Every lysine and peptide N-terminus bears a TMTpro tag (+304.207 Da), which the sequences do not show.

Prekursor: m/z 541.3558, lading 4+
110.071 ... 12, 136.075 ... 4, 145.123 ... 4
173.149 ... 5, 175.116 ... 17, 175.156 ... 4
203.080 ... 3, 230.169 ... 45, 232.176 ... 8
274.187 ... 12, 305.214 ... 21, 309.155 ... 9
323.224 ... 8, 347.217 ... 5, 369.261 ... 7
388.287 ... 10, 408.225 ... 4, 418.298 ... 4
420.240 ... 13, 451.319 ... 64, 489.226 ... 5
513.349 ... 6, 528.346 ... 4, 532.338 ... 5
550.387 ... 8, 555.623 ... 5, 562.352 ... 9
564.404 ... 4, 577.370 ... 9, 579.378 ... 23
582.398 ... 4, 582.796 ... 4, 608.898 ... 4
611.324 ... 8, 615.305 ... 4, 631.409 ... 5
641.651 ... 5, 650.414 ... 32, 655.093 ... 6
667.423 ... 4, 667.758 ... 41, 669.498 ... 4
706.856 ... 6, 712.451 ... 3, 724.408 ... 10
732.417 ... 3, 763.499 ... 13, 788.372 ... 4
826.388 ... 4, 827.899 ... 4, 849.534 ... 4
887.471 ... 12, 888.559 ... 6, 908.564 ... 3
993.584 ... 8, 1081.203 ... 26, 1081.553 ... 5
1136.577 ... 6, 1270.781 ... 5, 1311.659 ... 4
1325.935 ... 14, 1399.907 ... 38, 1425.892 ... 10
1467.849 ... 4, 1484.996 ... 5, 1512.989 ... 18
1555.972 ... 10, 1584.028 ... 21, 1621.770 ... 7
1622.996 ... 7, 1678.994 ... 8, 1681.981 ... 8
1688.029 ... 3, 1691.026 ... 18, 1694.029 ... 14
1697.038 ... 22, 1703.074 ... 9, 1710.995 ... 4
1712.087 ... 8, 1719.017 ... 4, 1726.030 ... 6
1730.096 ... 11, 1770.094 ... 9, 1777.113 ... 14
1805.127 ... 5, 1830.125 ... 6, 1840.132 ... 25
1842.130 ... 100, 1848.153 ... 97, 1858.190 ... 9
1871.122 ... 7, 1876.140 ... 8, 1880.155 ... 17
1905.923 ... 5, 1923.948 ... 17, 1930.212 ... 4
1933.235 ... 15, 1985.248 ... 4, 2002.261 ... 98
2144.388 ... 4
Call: KKTELAQK [firm, 99%]
Mods: only the fixed ones
Elemental formula: C73[13C]28H176N16[15N]8O25
Error: +0.0 ppm
Intensity explained: 22%
Backbone bonds with an ion: 6 of 7
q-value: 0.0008
Residues whose order the peaks leave open: T3-E4
Fragment matches: y1 (451.319); y2 (579.378); y3 (650.414); y4 (763.499); y6 (993.584); y7 (1425.892); b1++ (369.261); b4 (1399.907); b5 (1512.989); b6 (1584.028); b7 (1712.087); y2-NH3 (562.352); a5 (1484.996); intact tag (305.214)

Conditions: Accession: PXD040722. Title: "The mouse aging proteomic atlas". This one is from Mus musculus. Recorded for this sample: strain: C57BL/6J; genotype: wild type; mixed in run: ages 6, 15, 24 and 30 months. Digestion was done with trypsin. Acquisition was done on Orbitrap Fusion Lumos.